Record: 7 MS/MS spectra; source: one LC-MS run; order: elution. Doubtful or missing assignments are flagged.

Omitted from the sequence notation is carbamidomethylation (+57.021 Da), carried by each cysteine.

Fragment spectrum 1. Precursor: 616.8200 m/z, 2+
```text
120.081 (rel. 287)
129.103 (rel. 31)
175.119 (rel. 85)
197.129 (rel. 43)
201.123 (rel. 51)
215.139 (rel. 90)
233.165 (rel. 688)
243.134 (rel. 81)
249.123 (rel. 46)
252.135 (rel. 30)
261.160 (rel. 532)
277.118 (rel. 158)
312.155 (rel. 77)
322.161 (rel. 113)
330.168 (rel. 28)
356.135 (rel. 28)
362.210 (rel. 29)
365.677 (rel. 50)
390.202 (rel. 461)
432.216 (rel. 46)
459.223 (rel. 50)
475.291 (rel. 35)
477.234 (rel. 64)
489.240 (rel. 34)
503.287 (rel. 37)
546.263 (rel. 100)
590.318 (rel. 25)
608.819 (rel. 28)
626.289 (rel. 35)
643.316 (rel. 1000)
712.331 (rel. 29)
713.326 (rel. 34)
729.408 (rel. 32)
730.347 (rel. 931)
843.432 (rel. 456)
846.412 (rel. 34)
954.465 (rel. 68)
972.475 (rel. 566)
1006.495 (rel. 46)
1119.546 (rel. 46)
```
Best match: LFEISPGGAGER 99%
Precursor error: +4.7 ppm
Species: Homo sapiens
Fragment ions:
m/z 120.08: Imm-F
m/z 175.12: y1
m/z 201.12: IS internal
m/z 215.14: EI-CO internal
m/z 233.17: a2
m/z 243.13: EI internal
m/z 249.12: FE-CO internal
m/z 261.16: b2
m/z 277.12: FE internal
m/z 312.16: EIS-H2O internal
m/z 322.16: y7 2+
m/z 330.17: EIS internal
m/z 362.21: a3
m/z 365.68: y8 2+
m/z 390.20: b3
m/z 432.22: y4
m/z 475.29: a4
m/z 477.23: FEIS internal
m/z 489.24: y5
m/z 503.29: b4
m/z 546.26: y6
m/z 590.32: b5
m/z 626.29: y7-NH3
m/z 643.32: y7
m/z 712.33: y8-H2O
m/z 713.33: y8-NH3
m/z 730.35: y8
m/z 843.43: y9
m/z 954.47: y10-H2O
m/z 972.48: y10
m/z 1119.55: y11

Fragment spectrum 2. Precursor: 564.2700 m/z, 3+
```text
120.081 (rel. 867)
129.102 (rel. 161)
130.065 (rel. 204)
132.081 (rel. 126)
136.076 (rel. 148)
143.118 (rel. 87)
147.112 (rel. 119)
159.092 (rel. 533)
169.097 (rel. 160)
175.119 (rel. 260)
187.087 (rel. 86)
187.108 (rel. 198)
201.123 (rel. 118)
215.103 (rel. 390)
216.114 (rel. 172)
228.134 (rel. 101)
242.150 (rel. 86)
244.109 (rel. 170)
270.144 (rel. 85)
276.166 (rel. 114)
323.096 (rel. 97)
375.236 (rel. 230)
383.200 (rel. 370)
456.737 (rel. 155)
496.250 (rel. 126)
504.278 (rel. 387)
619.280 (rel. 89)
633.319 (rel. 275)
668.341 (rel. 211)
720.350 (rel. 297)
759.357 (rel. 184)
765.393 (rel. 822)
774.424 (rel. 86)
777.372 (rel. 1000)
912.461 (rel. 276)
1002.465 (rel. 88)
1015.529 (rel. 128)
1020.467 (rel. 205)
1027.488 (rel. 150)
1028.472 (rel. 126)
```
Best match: (ac)-GLQCAVGWGSEEVTR 99%
Precursor error: +6.0 ppm
Species: Homo sapiens
Fragment ions:
m/z 159.09: Imm-W
m/z 175.12: y1
m/z 228.13: AVG internal
m/z 276.17: y2
m/z 375.24: y3
m/z 504.28: y4
m/z 633.32: y5
m/z 720.35: y6
m/z 759.36: y7-H2O
m/z 777.37: y7
m/z 1002.47: y9-H2O
m/z 1020.47: y9

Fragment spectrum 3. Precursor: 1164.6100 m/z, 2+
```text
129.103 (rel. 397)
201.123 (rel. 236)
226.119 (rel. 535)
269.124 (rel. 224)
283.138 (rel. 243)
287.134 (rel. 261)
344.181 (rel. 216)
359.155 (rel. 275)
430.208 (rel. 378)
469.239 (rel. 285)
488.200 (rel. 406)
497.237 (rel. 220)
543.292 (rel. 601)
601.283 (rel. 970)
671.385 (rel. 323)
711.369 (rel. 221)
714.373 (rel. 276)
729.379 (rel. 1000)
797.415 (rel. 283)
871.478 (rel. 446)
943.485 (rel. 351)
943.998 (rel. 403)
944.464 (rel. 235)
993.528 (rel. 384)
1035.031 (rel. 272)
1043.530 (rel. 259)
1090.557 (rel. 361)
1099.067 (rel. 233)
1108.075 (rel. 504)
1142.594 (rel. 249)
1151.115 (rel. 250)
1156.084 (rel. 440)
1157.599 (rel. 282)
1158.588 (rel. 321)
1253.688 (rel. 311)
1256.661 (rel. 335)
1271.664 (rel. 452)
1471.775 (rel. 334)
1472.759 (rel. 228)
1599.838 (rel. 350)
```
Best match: DKKTQQAGSQQAQSQLLQAAAK 60%; alternatively ATSGRQTRPERSLATGQPATSR 10%
Fragment ions, assuming the first:
m/z 129.10: y1-H2O
m/z 201.12: y2-NH3
m/z 226.12: b2-H2O
m/z 269.12: AQS-H2O internal
m/z 287.13: AQS internal
m/z 711.37: b6-H2O
m/z 729.38: b6
m/z 944.46: b9
m/z 1156.08: precursor-NH3 2+
m/z 1471.78: y14
m/z 1599.84: y16

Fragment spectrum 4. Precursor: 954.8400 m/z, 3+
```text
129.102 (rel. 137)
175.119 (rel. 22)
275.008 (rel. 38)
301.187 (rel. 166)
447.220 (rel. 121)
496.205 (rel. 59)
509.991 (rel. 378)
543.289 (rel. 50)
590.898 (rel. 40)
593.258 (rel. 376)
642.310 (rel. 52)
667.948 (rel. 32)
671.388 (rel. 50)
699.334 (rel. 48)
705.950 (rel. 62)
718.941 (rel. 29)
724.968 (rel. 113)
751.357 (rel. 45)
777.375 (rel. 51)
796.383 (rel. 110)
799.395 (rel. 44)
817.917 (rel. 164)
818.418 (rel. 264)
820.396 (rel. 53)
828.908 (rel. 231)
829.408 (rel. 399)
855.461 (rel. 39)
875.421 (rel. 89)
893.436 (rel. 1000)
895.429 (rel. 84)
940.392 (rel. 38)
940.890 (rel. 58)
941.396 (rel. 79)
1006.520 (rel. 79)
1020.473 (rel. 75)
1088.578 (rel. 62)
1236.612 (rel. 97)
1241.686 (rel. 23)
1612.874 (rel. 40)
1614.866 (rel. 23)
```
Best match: EIKPQGFISLQGTQVTELPPGPEDPGK 90%
Precursor error: +6.0 ppm
Species: Homo sapiens
Fragment ions:
m/z 129.10: y1-H2O
m/z 301.19: y3
m/z 447.22: y9 2+
m/z 496.21: PGPED internal
m/z 543.29: PQGFI internal
m/z 593.26: PPGPED internal
m/z 642.31: y6
m/z 699.33: y7
m/z 796.38: y8
m/z 855.46: b16-H2O 2+
m/z 893.44: y9
m/z 1006.52: y10
m/z 1236.61: y12
m/z 1241.69: b11

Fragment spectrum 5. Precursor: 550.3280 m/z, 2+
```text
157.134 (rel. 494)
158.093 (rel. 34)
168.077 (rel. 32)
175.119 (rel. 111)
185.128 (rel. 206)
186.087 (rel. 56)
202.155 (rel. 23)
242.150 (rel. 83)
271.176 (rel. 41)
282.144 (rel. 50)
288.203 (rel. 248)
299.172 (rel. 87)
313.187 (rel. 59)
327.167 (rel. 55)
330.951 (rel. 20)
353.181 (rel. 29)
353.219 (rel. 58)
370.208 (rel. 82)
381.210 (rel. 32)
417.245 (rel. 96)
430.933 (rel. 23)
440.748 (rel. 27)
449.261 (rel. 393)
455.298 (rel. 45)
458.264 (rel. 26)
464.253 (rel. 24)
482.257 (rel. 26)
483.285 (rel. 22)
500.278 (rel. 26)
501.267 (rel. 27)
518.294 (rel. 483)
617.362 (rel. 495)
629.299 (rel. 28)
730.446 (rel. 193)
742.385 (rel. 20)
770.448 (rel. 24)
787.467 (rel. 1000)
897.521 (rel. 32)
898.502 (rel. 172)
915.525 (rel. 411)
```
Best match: ALQGLVTELR 99%
Precursor error: +1.6 ppm
Species: Homo sapiens
Fragment ions:
m/z 157.13: a2
m/z 158.09: y1-NH3
m/z 175.12: y1
m/z 185.13: b2
m/z 186.09: QG internal
m/z 242.15: LQ internal
m/z 271.18: y2-NH3
m/z 288.20: y2
m/z 299.17: LQG internal
m/z 313.19: b3
m/z 353.18: b4-NH3
m/z 370.21: b4
m/z 417.25: y3
m/z 449.26: y8-H2O 2+
m/z 458.26: y8 2+
m/z 500.28: y4-H2O
m/z 501.27: y4-NH3
m/z 518.29: y4
m/z 617.36: y5
m/z 730.45: y6
m/z 787.47: y7
m/z 897.52: y8-H2O
m/z 898.50: y8-NH3
m/z 915.53: y8

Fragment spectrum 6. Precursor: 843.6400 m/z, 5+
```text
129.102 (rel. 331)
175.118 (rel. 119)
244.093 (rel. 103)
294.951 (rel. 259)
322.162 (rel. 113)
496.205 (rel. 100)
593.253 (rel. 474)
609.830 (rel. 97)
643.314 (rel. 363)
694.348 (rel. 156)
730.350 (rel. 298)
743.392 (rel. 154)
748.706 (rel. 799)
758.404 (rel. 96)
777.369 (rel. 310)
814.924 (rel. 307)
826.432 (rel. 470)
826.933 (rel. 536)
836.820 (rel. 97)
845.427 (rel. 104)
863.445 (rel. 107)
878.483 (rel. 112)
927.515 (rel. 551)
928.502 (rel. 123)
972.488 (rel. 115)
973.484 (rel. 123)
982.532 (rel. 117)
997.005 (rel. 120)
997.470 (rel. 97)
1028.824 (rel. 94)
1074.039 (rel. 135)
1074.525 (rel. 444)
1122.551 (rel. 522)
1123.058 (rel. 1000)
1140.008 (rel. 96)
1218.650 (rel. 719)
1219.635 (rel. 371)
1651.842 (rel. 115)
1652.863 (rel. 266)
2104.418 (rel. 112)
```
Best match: EIKPQGFISLQGTQVTELPPGPEDPGKHLFEISPGGAGER as its M+1 isotope 60%
Fragment ions:
m/z 175.12: y1
m/z 322.16: y7 2+
m/z 496.21: PGPED internal
m/z 593.25: PPGPED internal
m/z 643.31: y7
m/z 730.35: y8
m/z 748.71: y22 3+
m/z 826.43: y16 2+
m/z 826.93: y16 2+ M+1
m/z 972.49: y10
m/z 973.48: y10 M+1
m/z 982.53: b9-H2O
m/z 997.01: y19 2+
m/z 1074.04: y21 2+
m/z 1122.55: y22 2+
m/z 1123.06: y22 2+ M+1
m/z 1651.84: y16

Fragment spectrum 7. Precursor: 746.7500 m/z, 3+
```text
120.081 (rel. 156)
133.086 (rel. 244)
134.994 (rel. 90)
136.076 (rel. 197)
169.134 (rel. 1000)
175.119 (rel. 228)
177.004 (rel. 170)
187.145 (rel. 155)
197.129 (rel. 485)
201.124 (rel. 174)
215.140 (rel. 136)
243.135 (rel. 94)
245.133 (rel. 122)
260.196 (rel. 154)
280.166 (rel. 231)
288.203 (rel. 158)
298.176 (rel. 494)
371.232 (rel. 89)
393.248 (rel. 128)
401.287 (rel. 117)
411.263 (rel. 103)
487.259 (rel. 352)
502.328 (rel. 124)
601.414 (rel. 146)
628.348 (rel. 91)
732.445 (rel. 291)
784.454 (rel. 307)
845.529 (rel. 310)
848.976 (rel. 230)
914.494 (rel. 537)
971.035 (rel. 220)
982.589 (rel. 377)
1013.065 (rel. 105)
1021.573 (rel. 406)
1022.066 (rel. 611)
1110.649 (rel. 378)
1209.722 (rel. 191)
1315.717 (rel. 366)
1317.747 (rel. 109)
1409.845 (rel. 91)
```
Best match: PVTIMEGTSLVQHLMTVLIR 99%
Precursor error: +0.3 ppm
Species: Homo sapiens
Fragment ions:
m/z 169.13: a2
m/z 175.12: y1
m/z 187.15: TI-CO internal
m/z 197.13: b2
m/z 201.12: VT internal
m/z 215.14: TI internal
m/z 245.13: IM internal
m/z 280.17: b3-H2O
m/z 288.20: y2
m/z 298.18: b3
m/z 393.25: b4-H2O
m/z 401.29: y3
m/z 411.26: b4
m/z 732.45: y6
m/z 784.45: y14 2+
m/z 845.53: y7
m/z 848.98: y15 2+
m/z 914.49: y16 2+
m/z 971.04: y17 2+
m/z 982.59: y8
m/z 1021.57: y18 2+
m/z 1022.07: y18 2+ M+1
m/z 1110.65: y9
m/z 1209.72: y10
m/z 1409.85: y12

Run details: This one is from Homo sapiens. Acquired with HCD fragmentation.